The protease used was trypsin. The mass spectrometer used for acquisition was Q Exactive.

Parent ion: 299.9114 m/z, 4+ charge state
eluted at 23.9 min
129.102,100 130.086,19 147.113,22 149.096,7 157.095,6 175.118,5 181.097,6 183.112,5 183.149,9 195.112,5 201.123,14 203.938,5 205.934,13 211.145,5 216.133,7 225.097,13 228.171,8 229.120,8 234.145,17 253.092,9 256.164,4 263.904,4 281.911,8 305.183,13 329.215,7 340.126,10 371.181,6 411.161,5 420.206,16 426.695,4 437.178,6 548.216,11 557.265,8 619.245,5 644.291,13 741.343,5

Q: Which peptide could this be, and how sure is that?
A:
#1 VKVEPSHDASK, 99%

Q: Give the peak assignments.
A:
129.102  y1-H2O
130.086  y1-NH3
147.113  y1
211.145  b2-NH3
216.133  y2-H2O
228.171  b2
234.145  y2
305.183  y3
340.126  SHD internal
371.181  y7^2
411.161  SHDA internal
420.206  y4
426.695  y8-H2O^2
437.178  PSHD internal
557.265  y5
644.291  y6
741.343  y7